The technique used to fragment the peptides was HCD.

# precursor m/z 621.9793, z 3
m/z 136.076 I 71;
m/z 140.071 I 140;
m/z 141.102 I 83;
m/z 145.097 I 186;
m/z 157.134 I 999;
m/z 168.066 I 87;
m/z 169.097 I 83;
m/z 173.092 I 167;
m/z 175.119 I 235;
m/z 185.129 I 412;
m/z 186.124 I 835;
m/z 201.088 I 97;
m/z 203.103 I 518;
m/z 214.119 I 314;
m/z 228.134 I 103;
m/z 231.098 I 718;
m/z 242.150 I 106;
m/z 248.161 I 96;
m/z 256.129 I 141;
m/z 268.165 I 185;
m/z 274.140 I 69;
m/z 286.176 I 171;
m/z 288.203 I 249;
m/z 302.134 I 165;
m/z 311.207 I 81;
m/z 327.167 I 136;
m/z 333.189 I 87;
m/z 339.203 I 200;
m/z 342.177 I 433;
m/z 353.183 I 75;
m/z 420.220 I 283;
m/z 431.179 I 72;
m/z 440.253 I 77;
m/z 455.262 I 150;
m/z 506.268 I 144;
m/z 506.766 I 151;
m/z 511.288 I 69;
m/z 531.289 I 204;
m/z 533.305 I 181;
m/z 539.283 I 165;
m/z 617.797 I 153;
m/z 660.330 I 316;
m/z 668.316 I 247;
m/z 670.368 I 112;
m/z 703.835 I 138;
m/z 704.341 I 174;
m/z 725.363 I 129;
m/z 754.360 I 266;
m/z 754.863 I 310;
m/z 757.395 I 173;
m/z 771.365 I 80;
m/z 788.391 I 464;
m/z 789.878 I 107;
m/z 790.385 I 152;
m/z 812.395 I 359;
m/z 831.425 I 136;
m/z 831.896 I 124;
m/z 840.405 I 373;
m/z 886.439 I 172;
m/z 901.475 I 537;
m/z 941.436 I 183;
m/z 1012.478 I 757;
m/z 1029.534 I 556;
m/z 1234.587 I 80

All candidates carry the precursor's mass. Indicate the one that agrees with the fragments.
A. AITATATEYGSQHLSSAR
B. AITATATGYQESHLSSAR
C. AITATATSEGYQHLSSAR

Option: B; peptide: AITATATGYQESHLSSAR. Matched b and y ions: 14 for A, 16 for B and 14 for C.

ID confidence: secure, 99%
Annotated peaks: Imm-Y 136.076 | a2 157.134 | y1 175.119 | b2 185.129 | internal TAT-H2O 256.129 | b3-H2O 268.165 | internal TAT 274.140 | b3 286.176 | y3 333.189 | b4-H2O 339.203 | y4 420.220 | b5-H2O 440.253 | b6-H2O 511.288 | y5 533.305 | y11^2+ 617.797 | y12^2+ 668.316 | y6 670.368 | y13^2+ 703.835 | y13^2+ 13C 704.341 | y14^2+ 754.360 | y14^2+ 13C 754.863 | y7 757.395 | y15^2+ 789.878 | y15^2+ 13C 790.385 | y16-NH3^2+ 831.896 | y16^2+ 840.405 | y8 886.439 | y11 1234.587